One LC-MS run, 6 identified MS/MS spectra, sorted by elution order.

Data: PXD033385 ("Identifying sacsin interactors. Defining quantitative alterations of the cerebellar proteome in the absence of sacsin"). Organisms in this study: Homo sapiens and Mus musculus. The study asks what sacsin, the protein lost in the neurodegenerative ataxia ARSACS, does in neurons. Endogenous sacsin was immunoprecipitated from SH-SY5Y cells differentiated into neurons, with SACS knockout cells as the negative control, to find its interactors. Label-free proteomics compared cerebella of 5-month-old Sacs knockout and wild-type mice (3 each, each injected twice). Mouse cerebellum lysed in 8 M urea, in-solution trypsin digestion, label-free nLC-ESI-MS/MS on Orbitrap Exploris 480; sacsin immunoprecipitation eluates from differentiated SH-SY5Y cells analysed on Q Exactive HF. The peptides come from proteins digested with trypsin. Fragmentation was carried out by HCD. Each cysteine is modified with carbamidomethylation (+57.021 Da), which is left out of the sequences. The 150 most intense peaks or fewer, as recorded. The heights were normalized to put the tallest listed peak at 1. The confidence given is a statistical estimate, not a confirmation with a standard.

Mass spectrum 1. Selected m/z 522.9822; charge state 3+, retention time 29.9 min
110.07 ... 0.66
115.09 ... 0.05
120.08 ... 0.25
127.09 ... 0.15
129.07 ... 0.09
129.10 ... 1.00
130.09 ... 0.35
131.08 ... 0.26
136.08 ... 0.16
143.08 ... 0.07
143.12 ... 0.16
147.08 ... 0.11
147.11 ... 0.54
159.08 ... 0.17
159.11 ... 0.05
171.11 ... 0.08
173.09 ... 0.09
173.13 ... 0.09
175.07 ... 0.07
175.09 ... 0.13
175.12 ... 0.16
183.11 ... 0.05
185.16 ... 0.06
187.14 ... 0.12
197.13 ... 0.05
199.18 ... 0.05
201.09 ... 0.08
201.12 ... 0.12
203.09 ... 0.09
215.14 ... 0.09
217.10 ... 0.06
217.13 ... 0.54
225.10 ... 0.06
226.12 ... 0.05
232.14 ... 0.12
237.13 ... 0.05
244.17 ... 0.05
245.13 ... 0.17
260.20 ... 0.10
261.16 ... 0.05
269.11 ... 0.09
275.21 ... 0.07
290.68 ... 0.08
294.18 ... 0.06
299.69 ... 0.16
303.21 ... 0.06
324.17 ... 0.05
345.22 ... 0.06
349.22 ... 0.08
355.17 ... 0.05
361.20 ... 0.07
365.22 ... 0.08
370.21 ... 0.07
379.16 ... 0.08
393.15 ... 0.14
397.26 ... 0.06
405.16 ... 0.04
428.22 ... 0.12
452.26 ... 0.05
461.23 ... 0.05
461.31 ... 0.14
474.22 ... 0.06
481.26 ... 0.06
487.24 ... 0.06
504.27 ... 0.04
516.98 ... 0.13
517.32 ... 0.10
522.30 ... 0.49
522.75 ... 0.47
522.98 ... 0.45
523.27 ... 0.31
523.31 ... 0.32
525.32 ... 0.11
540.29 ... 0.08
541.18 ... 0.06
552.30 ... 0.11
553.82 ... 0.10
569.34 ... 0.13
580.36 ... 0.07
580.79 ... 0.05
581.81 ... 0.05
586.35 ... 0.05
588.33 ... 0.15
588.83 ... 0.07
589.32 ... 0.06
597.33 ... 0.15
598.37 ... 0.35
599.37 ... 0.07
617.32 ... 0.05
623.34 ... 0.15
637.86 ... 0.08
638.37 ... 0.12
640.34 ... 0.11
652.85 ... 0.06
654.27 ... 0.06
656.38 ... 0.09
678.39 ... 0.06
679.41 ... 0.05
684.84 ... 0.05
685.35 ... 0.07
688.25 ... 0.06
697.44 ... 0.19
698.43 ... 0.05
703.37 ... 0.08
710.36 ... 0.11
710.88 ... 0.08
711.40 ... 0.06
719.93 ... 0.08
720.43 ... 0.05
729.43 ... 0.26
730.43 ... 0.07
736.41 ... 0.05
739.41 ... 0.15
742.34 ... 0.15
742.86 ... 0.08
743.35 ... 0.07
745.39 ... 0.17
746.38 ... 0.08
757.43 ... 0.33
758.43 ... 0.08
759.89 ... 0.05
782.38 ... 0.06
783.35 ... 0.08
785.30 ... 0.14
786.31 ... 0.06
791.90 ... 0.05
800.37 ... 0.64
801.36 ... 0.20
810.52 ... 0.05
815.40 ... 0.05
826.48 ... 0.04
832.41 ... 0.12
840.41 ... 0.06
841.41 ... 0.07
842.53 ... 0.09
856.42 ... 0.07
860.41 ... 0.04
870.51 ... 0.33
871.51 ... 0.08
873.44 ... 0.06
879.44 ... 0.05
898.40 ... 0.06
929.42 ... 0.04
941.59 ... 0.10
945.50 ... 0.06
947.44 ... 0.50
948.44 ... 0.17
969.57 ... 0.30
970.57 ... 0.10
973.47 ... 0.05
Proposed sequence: DRLLASTLVHSVKK, probability 99%
Precursor mass error: -0.4 ppm; Share of listed intensity explained: 37%; Order not shown by the fragments: D1-A5
Peaks accounted for: 147.11 y1, 275.21 y2, 461.31 y4, 598.37 y5, 299.69 y5^2, 697.44 y6, 349.22 y6^2, 810.52 y7, 569.34 b5, 656.38 b6, 757.43 b7, 870.51 b8, 969.57 b9, 553.82 b10^2, 597.33 b11^2, 129.10 y1-H2O, 130.09 y1-NH3, 580.36 y5-H2O, 290.68 y5-H2O^2, 397.26 y7-NH3^2, 638.37 b6-H2O, 739.41 b7-H2O, 370.21 b7-H2O^2, 588.33 b11-H2O^2, 637.86 b12-H2O^2, 729.43 a7, 516.98 precursor-H2O^3, 522.98 precursor^3, 324.17 int. VHS, 110.07 immonium H, 517.32 precursor-H2O^3 iso1, 588.83 b11-H2O^2 iso1, 599.37 y5 iso1, 730.43 a7 iso1, 758.43 b7 iso1, 871.51 b8 iso1, 970.57 b9 iso1

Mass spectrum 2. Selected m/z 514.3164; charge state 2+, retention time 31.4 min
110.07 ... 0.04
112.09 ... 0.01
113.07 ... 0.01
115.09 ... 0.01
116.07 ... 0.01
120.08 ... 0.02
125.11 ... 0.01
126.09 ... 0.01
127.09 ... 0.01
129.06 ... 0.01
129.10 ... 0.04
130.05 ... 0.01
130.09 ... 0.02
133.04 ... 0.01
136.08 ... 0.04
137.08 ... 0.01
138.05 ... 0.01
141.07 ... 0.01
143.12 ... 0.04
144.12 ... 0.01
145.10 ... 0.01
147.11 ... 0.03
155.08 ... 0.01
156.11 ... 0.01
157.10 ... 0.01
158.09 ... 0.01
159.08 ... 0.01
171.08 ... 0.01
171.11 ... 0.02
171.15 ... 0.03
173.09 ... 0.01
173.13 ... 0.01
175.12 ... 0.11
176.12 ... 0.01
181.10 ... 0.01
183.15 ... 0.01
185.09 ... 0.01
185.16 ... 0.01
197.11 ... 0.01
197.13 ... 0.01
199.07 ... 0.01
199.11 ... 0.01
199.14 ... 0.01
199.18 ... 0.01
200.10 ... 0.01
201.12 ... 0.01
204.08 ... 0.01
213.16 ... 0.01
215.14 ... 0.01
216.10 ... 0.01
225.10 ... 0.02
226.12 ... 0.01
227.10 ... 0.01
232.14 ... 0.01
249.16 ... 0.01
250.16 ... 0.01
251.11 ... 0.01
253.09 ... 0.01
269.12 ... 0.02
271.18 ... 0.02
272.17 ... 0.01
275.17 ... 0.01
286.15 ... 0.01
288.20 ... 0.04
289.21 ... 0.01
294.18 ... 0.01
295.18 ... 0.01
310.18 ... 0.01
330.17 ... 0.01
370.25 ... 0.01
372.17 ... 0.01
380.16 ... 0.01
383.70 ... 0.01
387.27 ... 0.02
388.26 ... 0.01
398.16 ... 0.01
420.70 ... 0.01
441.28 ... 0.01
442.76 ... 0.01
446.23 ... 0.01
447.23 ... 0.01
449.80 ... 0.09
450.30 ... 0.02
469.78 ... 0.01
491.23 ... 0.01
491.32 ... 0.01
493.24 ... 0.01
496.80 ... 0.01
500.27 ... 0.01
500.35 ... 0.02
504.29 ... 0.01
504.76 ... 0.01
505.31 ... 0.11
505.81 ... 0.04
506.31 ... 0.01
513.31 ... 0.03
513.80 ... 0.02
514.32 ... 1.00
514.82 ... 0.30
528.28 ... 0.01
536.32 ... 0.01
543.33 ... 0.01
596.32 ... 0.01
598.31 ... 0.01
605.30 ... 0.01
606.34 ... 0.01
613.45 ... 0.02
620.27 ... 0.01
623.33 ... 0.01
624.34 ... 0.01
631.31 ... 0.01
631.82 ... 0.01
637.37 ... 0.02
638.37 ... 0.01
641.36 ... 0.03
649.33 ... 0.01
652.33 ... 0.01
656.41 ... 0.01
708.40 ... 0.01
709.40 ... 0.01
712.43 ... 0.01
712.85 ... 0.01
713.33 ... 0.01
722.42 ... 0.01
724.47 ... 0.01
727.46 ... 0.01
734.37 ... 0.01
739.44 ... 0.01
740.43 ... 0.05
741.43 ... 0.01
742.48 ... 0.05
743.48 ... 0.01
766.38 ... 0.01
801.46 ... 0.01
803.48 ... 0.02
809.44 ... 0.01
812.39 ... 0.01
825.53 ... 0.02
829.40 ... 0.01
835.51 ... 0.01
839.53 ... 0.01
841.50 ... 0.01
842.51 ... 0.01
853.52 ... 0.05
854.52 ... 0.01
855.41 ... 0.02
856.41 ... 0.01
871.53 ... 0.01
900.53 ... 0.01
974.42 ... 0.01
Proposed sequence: ERELIVLR, probability 99%
Precursor mass error: -0.3 ppm; Share of listed intensity explained: 68%; Order not shown by the fragments: none
Peaks accounted for: 175.12 y1, 288.20 y2, 387.27 y3, 500.35 y4, 613.45 y5, 742.48 y6, 449.80 y7^2, 286.15 b2, 528.28 b4, 641.36 b5, 740.43 b6, 853.52 b7, 158.09 y1-NH3, 271.18 y2-NH3, 724.47 y6-H2O, 441.28 y7-NH3^2, 269.12 b2-NH3, 398.16 b3-NH3, 722.42 b6-H2O, 835.51 b7-H2O, 712.43 a6, 505.31 precursor-H2O^2, 514.32 precursor^2, 185.16 int. IV-CO, 213.16 int. IV, 112.09 immonium R-NH3, 176.12 y1 iso1, 289.21 y2 iso1, 450.30 y7^2 iso1, 505.81 precursor-H2O^2 iso1, 506.31 precursor-H2O^2 iso2, 514.82 precursor^2 iso1, 741.43 b6 iso1, 743.48 y6 iso1, 854.52 b7 iso1

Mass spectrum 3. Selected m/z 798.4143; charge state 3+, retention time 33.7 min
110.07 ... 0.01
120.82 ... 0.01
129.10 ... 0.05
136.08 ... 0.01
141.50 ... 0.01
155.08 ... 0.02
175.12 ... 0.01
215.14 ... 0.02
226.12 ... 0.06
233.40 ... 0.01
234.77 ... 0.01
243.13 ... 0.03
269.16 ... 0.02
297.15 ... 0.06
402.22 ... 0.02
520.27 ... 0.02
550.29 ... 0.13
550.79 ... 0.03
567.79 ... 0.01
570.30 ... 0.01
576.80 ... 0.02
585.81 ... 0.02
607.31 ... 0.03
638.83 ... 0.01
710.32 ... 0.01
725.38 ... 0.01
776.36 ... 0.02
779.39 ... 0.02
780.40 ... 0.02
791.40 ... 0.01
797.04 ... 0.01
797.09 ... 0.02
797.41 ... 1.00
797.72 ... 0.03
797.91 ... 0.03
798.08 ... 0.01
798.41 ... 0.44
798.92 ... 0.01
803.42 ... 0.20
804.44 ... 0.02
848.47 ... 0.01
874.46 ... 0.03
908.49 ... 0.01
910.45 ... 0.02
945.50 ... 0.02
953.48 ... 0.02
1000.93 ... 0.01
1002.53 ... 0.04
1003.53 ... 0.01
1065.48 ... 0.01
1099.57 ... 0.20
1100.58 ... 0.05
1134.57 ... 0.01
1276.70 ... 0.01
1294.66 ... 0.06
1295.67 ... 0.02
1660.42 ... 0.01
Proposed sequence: ELVKEPLGNDGAAPGAAPVSGSAASK, probability 90%
Precursor mass error: -1.0 ppm; Share of listed intensity explained: 53%; Order not shown by the fragments: E1-L2, V3-G11, P18-V19, G21-K26
Peaks accounted for: 520.27 y6, 607.31 y7, 803.42 y9, 402.22 y9^2, 874.46 y10, 945.50 y11, 1002.53 y12, 1099.57 y13, 550.29 y13^2, 585.81 y14^2, 243.13 b2, 576.80 b11^2, 1294.66 b13, 129.10 y1-H2O, 953.48 y22-H2O^2, 1134.57 b11-H2O, 567.79 b11-H2O^2, 638.83 b13-H2O^2, 215.14 a2, 798.41 precursor^3, 155.08 int. PG, 226.12 int. APG, 297.15 int. GAAP, 550.79 y13^2 iso1, 1003.53 y12 iso1, 1100.58 y13 iso1, 1295.67 b13 iso1

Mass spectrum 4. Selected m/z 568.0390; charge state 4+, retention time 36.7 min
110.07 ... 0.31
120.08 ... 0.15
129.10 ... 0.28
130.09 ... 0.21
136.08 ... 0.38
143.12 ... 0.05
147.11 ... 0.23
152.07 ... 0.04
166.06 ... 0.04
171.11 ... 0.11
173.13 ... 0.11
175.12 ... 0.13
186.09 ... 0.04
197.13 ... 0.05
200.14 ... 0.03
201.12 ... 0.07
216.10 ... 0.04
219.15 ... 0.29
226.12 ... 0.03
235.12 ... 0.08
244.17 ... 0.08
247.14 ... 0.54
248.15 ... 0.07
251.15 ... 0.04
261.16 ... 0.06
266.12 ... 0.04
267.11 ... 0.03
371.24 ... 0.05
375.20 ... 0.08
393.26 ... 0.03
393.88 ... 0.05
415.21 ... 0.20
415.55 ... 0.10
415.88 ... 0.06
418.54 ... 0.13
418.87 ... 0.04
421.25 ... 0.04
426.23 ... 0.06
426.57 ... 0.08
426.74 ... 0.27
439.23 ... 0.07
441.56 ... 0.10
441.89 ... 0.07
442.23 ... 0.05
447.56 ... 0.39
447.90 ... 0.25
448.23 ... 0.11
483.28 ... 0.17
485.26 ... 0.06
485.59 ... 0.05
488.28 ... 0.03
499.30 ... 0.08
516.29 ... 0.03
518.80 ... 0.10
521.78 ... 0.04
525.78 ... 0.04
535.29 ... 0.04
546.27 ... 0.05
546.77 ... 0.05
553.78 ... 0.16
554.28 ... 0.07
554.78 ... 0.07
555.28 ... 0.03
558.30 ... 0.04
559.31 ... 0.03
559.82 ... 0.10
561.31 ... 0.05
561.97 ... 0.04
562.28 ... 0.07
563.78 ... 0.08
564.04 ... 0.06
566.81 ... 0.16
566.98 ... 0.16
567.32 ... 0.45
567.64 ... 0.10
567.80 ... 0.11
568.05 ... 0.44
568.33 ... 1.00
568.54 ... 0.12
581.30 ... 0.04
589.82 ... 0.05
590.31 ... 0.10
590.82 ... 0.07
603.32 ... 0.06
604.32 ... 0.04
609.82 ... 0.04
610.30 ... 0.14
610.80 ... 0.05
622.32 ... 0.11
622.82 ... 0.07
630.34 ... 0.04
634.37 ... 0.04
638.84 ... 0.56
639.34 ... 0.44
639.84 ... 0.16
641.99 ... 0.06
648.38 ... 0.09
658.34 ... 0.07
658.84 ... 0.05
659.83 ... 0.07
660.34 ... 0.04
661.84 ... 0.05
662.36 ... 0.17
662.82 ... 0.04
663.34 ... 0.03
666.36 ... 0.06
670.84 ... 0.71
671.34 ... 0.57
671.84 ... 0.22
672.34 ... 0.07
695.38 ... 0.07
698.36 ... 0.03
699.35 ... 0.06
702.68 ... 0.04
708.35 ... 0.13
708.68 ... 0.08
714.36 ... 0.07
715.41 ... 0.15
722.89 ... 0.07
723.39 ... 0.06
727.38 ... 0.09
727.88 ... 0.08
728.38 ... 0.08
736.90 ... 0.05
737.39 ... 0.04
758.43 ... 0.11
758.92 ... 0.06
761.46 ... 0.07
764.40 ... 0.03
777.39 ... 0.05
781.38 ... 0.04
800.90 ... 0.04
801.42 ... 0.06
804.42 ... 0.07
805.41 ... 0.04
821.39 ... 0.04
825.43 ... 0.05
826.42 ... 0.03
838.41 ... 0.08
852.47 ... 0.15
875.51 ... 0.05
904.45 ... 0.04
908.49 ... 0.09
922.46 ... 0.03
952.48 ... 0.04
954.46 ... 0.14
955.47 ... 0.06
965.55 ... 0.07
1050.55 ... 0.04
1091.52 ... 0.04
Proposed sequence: RTLQYYEHQVIGYRDAEK, probability 99%
Precursor mass error: -0.8 ppm; Share of listed intensity explained: 19%; Order not shown by the fragments: R1-L3, Y13-E17
Peaks accounted for: 147.11 y1, 781.38 y6, 838.41 y7, 1050.55 y9, 525.78 y9^2, 589.82 y10^2, 658.34 y11^2, 439.23 y11^3, 371.24 b3, 499.30 b4, 662.36 b5, 825.43 b6, 954.46 b7, 1091.52 b8, 546.27 b8^2, 610.30 b9^2, 659.83 b10^2, 708.35 b17^3, 129.10 y1-H2O, 130.09 y1-NH3, 821.39 y7-NH3, 581.30 y10-NH3^2, 634.37 a5, 563.78 precursor-NH3^4, 110.07 immonium H, 136.08 immonium Y, 546.77 b8^2 iso1, 564.04 precursor-NH3^4 iso1, 610.80 b9^2 iso1, 658.84 y11^2 iso1, 660.34 b10^2 iso1, 955.47 b7 iso1

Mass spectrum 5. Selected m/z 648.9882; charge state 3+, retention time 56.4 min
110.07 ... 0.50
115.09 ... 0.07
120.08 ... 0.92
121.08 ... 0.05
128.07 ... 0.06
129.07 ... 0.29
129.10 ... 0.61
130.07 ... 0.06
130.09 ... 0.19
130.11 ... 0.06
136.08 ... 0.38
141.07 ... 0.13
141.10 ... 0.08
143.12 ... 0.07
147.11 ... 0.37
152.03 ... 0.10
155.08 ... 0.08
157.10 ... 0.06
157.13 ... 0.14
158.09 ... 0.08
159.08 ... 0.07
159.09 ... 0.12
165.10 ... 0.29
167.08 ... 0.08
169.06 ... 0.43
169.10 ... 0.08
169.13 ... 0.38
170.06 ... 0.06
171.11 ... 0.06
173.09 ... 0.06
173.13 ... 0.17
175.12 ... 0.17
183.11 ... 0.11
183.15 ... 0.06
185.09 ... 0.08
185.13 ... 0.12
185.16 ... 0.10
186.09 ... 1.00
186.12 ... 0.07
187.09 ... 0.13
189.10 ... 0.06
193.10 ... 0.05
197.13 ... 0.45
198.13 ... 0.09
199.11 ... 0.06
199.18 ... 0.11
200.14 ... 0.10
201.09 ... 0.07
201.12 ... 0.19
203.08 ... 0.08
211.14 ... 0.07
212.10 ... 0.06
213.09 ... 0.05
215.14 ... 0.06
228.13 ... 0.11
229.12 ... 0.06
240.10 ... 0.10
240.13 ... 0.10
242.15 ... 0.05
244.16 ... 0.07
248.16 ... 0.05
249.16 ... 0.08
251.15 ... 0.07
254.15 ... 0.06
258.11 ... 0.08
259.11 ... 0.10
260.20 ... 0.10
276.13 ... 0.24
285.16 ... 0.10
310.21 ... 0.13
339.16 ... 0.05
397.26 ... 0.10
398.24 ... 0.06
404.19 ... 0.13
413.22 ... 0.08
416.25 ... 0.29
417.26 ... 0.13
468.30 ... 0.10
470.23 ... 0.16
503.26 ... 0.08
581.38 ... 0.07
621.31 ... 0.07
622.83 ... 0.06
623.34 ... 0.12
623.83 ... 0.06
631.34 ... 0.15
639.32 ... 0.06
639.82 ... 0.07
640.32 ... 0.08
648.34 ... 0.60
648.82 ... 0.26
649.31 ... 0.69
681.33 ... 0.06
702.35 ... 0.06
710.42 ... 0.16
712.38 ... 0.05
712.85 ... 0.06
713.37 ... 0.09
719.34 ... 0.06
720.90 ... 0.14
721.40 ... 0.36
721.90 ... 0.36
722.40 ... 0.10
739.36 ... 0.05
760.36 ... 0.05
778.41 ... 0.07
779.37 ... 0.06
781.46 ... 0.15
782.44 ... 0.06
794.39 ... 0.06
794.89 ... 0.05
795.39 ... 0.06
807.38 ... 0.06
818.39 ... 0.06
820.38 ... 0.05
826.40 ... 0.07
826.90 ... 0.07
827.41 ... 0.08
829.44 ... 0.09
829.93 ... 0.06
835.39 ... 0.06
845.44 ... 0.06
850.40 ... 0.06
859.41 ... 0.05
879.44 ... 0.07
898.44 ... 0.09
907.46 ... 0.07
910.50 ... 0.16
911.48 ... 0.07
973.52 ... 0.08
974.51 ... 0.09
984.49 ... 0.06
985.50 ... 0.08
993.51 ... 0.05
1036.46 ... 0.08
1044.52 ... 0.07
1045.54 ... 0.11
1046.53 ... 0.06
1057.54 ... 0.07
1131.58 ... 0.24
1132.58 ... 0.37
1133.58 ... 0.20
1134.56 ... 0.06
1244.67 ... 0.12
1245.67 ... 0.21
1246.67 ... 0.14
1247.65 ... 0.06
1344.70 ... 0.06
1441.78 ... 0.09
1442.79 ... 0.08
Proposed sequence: FQQVQEQM[Oxidation]EAEIAHLK, probability 99%
Precursor mass error: +0.9 ppm; Share of listed intensity explained: 22%; Order not shown by the fragments: F1-Q2, Q5-E6
Peaks accounted for: 147.11 y1, 260.20 y2, 397.26 y3, 468.30 y4, 581.38 y5, 710.42 y6, 781.46 y7, 910.50 y8, 1057.54 y9, 276.13 b2, 404.19 b3, 503.26 b4, 760.36 b6, 129.10 y1-H2O, 130.09 y1-NH3, 712.85 y12-H2O^2, 826.40 y14-H2O^2, 259.11 b2-NH3, 110.07 immonium H, 120.08 immonium F, 121.08 immonium F iso1, 130.11 y1-H2O iso1, 826.90 y14-H2O^2 iso1

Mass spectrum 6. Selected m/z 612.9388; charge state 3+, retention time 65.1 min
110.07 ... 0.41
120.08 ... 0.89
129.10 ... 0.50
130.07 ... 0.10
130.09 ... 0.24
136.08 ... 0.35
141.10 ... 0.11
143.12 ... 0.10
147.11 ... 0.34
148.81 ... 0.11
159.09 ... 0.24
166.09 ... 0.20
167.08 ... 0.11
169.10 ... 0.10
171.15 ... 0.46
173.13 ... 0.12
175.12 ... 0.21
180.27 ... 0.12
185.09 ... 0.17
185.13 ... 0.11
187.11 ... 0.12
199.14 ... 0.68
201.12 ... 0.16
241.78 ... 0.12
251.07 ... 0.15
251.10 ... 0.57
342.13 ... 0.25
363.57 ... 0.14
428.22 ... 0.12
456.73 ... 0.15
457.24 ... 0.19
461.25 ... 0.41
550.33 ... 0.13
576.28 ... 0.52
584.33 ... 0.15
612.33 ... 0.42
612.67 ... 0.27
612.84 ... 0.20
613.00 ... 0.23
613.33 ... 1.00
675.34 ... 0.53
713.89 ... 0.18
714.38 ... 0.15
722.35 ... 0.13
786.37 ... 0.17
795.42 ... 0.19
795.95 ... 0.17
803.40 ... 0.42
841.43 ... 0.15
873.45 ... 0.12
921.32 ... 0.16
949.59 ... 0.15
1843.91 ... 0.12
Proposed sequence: DYDPEDWLQVDGATGR, probability 90%
Precursor mass error: -0.9 ppm; Share of listed intensity explained: 29%; Order not shown by the fragments: D1-D3, P4-W7, G12-G15
Peaks accounted for: 175.12 y1, 461.25 y5, 576.28 y6, 675.34 y7, 803.40 y8, 722.35 y13^2, 921.32 b7, 786.37 y8-NH3, 251.10 a2, 342.13 int. DPE, 136.08 immonium Y, 159.09 immonium W